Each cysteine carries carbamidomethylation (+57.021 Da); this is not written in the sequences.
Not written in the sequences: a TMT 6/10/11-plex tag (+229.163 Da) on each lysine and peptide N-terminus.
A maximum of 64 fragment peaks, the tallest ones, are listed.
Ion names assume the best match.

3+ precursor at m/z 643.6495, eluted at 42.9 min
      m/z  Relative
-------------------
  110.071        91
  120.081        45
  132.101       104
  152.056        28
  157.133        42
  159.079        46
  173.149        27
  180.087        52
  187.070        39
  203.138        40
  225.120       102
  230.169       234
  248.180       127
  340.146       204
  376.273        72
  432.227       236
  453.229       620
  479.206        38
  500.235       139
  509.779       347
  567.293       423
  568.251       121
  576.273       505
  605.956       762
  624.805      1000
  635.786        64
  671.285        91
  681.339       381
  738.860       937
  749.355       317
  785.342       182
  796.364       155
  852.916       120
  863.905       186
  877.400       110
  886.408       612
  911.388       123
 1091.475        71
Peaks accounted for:
y1 +I	132.101
y2 +A	203.138
y3 +D[Cation:Na]	340.146
y4 +I	453.229
y5 +D	568.251
y6 +I	681.339
y7 +D	796.364
y8 +D	911.388
y11^2+ +NKD	749.355
b2 +SD	432.227
b5^2+ +NKD	509.779
b6^2+ +D	567.293
b7^2+ +D	624.805
b9^2+ +ID	738.860
b11^2+ +ID[Cation:Na]	863.905
int(IDID[Cation:Na])	479.206
whole tag	230.169
Ranking:
#1 SDNKDDDIDIDAI + a sodium ion in place of a proton (+21.982 Da) (site open) (probable, 90%)
Protein: Eukaryotic translation initiation factor 5 (EIF5, P55010)

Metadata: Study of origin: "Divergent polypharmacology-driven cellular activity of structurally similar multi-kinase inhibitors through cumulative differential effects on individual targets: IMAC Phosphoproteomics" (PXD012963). The sample comes from Homo sapiens. Sample details: strain: NCI-H1155; material: cells; health: lung cancer cell line; dose: 1 µM; time: 3 h; extract: IMAC phosphopeptide enrichment; tmt channels: DMSO vehicle, foretinib, cabozantinib (duplicates each). The protein sample was treated with trypsin for digestion. Analysis was carried out on Q Exactive.